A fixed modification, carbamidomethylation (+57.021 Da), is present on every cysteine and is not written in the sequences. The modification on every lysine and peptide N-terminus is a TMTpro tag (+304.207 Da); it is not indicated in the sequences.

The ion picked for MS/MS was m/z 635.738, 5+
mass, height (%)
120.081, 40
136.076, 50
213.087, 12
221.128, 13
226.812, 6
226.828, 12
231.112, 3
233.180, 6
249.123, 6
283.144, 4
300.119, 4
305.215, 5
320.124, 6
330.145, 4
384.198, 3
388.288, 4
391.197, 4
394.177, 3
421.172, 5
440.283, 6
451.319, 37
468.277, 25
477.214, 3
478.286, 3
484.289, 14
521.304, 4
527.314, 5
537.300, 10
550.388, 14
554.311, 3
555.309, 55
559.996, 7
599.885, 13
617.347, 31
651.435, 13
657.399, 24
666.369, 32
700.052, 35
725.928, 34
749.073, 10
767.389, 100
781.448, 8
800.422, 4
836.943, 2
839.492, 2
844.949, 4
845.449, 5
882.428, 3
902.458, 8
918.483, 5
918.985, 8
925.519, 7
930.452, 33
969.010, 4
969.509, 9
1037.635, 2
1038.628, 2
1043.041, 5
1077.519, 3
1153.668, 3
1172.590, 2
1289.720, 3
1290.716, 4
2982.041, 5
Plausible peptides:
  YSPDYFTFGDVQHDKDTVK (0.99)
Mods: only the fixed ones; Chemical formula: C127[13C]21H219N27[15N]6O43; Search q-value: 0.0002; Observed mass: 3173.654 Da
Explained peaks: 767.389 = b4; 555.309 = b2; 136.076 = imm(Y); 120.081 = imm(F); 451.319 = y1; 700.052 = y13 3+; 725.928 = y7 2+; 930.452 = b5; 666.369 = y12 3+; 617.347 = y11 3+; 468.277 = b1; 657.399 = y6 2+; 484.289 = y7 3+; 550.388 = y2; 221.128 = internal FT-CO; 651.435 = y3; 599.885 = y5 2+; 213.087 = internal PD; 749.073 = y14 3+; 537.300 = b2-H2O; 781.448 = y8-NH3 2+; 902.458 = a5; 925.519 = y11 2+; 559.996 = y9 3+; 249.123 = internal FT; 440.283 = a1; 320.124 = internal FGD; 527.314 = a2; 305.215 = tag ion; 421.172 = internal TFGD; 300.119 = internal SPD; 800.422 = internal HDKD; 1077.519 = b6; 231.112 = internal FT-H2O; 839.492 = y9 2+

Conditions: Proteins were subjected to digestion with trypsin. Measurements were performed with Orbitrap Fusion Lumos as the instrument.